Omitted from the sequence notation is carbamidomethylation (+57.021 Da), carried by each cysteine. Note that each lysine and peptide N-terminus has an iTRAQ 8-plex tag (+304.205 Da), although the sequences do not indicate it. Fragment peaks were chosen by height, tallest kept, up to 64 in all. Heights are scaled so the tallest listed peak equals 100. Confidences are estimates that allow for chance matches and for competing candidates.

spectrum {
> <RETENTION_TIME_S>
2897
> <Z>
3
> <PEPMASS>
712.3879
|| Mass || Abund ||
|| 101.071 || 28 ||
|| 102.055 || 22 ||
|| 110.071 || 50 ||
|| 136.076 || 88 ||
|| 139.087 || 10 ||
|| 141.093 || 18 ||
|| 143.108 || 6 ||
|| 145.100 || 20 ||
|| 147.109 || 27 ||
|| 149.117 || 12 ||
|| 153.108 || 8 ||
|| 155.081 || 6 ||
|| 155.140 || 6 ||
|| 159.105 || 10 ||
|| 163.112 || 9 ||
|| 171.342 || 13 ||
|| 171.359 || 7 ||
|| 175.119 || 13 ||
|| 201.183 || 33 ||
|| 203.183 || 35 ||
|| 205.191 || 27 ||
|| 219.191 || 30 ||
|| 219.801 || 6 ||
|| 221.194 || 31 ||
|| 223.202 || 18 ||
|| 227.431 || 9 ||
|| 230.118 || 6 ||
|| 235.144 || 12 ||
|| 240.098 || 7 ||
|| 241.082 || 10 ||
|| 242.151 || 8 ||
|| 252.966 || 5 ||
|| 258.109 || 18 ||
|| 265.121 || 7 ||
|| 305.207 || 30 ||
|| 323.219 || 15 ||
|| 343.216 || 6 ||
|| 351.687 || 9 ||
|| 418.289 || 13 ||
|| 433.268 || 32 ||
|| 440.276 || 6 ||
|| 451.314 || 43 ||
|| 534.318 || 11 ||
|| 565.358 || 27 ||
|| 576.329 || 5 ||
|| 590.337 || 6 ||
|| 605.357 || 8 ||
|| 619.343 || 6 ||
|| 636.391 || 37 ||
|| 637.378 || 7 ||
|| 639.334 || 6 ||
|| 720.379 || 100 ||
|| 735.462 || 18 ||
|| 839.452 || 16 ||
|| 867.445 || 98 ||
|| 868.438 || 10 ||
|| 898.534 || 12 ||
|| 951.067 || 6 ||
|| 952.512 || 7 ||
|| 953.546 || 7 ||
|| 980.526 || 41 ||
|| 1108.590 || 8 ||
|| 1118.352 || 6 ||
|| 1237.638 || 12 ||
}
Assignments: 101.071 = imm Q, 102.055 = imm E, 136.076 = imm Y, 240.098 = int QE-H2O, 242.151 = int LQ, 258.109 = int QE, 433.268 = b1, 451.314 = y1, 534.318 = b2, 565.358 = y2, 605.357 = b3, 636.391 = y3, 720.379 = b4, 735.462 = y4, 839.452 = a5, 867.445 = b5, 898.534 = y5, 980.526 = b6, 1108.590 = b7, 1237.638 = b8
Sequence: QTADFLQEYVANK
Confidence in the match: 0.99
Modified residues: only the fixed ones; Chemical formula: C82[13C]14H151N23[15N]2O29; Calculated mass: 2134.1520 Da; Backbone bonds with an ion: 12 of 12; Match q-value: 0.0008; Observed mass: 2134.142 Da; Order taken from the database: none

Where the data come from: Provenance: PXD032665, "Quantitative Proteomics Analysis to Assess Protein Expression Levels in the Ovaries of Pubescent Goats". The sample analysed here came from Capra hircus. Recorded for this sample: strain: Anhui white goat; material: ovary; itraq mix: prepubertal and pubertal ovaries. Enzyme used for proteolysis: trypsin. Measured on Q Exactive HF.